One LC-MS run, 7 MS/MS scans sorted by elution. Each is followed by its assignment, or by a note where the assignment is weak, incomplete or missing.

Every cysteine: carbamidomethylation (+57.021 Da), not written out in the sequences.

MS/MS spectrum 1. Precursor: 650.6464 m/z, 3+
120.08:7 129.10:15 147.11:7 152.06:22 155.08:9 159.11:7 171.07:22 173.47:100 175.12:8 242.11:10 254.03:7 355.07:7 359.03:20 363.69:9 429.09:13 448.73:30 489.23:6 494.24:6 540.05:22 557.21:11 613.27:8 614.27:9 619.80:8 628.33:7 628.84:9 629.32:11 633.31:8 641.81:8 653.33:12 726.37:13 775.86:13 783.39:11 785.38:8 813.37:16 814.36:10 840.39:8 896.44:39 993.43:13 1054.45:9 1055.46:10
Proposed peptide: no reliable match

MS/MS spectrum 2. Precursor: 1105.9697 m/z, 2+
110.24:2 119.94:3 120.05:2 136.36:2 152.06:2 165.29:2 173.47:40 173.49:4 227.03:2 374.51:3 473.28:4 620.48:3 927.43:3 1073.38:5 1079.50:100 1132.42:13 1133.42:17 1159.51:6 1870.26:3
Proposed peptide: unidentified

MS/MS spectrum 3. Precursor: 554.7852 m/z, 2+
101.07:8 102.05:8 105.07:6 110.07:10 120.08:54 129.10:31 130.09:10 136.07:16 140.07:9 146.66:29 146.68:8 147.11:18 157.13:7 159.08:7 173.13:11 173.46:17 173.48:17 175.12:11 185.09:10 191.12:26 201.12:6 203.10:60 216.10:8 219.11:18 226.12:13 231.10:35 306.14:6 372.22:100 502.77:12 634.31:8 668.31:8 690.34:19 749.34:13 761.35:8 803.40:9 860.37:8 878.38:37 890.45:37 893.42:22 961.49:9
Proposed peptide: FASLNEQATK
Confidence: 90%
Calculated mass: 1107.5560 Da
Peak annotations:
101.07 8 immonium Q
102.05 8 immonium E
105.07 6 ?
110.07 10 ?
120.08 54 immonium F
129.10 31 y1-H2O
130.09 10 y1-NH3
136.07 16 ?
140.07 9 ?
146.66 29 ?
146.68 8 ?
147.11 18 y1
157.13 7 ?
159.08 7 ?
173.13 11 ?
173.46 17 ?
173.48 17 ?
175.12 11 ?
185.09 10 ?
191.12 26 a2
201.12 6 ?
203.10 60 ?
216.10 8 ?
219.11 18 b2
226.12 13 ?
231.10 35 ?
306.14 6 b3
372.22 100 ?
502.77 12 ?
634.31 8 ?
668.31 8 ?
690.34 19 y6
749.34 13 ?
761.35 8 ?
803.40 9 ?
860.37 8 ?
878.38 37 ?
890.45 37 y8
893.42 22 ?
961.49 9 y9

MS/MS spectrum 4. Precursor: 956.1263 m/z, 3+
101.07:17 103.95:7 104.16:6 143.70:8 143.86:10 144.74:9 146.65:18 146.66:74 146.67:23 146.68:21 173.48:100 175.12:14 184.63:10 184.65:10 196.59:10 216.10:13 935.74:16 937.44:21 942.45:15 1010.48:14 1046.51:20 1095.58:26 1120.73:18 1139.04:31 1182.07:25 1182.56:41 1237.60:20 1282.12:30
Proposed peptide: unidentified

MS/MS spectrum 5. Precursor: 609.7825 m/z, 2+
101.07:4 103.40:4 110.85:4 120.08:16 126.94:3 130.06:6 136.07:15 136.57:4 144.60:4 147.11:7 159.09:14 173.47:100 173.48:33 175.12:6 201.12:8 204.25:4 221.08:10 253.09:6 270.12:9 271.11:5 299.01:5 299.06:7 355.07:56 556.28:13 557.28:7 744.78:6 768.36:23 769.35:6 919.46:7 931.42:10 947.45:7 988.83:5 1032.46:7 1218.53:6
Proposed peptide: WTYPDFFSR
Confidence: 95%
Calculated mass: 1217.5506 Da
Peak annotations:
101.07 4 ?
103.40 4 ?
110.85 4 ?
120.08 16 immonium F
126.94 3 ?
130.06 6 ?
136.07 15 immonium Y
136.57 4 ?
144.60 4 ?
147.11 7 ?
159.09 14 immonium W
173.47 100 ?
173.48 33 ?
175.12 6 y1
201.12 8 ?
204.25 4 ?
221.08 10 ?
253.09 6 ?
270.12 9 b2-H2O
271.11 5 ?
299.01 5 ?
299.06 7 ?
355.07 56 ?
556.28 13 y4
557.28 7 ?
744.78 6 ?
768.36 23 y6
769.35 6 ?
919.46 7 ?
931.42 10 y7
947.45 7 ?
988.83 5 ?
1032.46 7 y8
1218.53 6 ?

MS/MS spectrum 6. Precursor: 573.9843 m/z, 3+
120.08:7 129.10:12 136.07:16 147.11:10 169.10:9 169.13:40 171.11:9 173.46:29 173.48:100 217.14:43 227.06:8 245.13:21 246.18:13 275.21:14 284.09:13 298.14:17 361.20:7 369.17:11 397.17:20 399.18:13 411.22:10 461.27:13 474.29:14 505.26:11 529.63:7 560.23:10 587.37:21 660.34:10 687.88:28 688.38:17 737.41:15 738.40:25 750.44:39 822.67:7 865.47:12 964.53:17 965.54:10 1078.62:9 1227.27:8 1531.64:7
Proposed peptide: LMTPAEIVQYIADKK
Confidence: 99%
Calculated mass: 1718.9277 Da
Peak annotations:
120.08 7 ?
129.10 12 y1-H2O
136.07 16 immonium Y
147.11 10 y1
169.10 9 ?
169.13 40 ?
171.11 9 ?
173.46 29 ?
173.48 100 ?
217.14 43 a2
227.06 8 ?
245.13 21 b2
246.18 13 ?
275.21 14 y2
284.09 13 ?
298.14 17 internal PAE
361.20 7 ?
369.17 11 ?
397.17 20 ?
399.18 13 internal TPAE
411.22 10 internal PAEI
461.27 13 y4
474.29 14 ?
505.26 11 ?
529.63 7 ?
560.23 10 ?
587.37 21 ?
660.34 10 ?
687.88 28 y12(2+)
688.38 17 ?
737.41 15 y6
738.40 25 y13(2+)
750.44 39 ?
822.67 7 ?
865.47 12 y7
964.53 17 ?
965.54 10 ?
1078.62 9 ?
1227.27 8 ?
1531.64 7 ?

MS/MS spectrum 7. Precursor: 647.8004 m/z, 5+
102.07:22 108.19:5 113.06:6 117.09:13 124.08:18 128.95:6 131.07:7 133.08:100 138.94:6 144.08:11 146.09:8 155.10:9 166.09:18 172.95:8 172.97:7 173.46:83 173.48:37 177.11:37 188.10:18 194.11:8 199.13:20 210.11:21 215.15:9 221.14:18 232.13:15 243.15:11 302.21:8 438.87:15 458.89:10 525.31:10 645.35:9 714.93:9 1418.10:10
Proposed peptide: no peptide assigned

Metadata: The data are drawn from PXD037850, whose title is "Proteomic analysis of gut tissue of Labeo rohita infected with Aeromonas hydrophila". Biological source: Labeo rohita. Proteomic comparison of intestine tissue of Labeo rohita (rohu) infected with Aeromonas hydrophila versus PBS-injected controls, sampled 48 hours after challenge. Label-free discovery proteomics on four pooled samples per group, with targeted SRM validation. Conditions of this sample: material: intestine tissue; treatment: vehicle (PBS injection); time: 48 hours post infection. Proteolytic enzyme: trypsin. Fragmentation: HCD; instrument: Orbitrap Fusion.